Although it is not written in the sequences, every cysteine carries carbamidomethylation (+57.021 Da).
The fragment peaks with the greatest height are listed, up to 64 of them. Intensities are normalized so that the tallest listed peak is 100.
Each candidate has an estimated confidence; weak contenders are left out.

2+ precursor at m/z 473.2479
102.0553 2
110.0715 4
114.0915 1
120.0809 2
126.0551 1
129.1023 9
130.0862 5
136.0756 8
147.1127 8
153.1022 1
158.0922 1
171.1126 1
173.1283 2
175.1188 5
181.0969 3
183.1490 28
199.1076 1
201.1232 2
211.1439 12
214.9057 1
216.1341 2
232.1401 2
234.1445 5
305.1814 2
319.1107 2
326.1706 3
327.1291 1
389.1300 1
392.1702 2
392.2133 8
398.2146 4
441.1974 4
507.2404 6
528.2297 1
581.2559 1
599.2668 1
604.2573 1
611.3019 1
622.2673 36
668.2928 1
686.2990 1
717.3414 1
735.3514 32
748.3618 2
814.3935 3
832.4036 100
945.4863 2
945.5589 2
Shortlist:
1. IPIDDSASK, 0.99
Mods: none | Formula: C40H68N10O16 | Monoisotopic mass: 944.4815 Da | Mass error: -0.2 ppm | Matched intensity: 83% | Backbone bonds with an ion: 8 of 8 | Measured neutral mass: 944.481 Da | Stretches of unproven order: none
Annotation:
  129.1023 y1-H2O
  130.0862 y1-NH3
  147.1127 y1
  183.1490 a2
  211.1439 b2
  216.1341 y2-H2O
  234.1445 y2
  305.1814 y3
  326.1706 int PID
  389.1300 int DDSA
  392.2133 y4
  441.1974 int PIDD
  507.2404 y5
  528.2297 int PIDDS
  599.2668 int PIDDSA
  604.2573 y6-H2O
  622.2673 y6
  717.3414 y7-H2O
  735.3514 y7
  814.3935 y8-H2O
  832.4036 y8
  945.4863 parent

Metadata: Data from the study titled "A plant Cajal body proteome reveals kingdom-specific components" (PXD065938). Organism(s): Nicotiana benthamiana. Experimental condition: material: leaf; extract: streptavidin-enriched biotinylated proteins; treatment: biotin labelling; method: Q Exactive HF, top7; pooled peak list. Digestion of the proteins employed trypsin. Peaks come from MaxQuant's processed lists, in which most multiply charged fragments are given as 1+.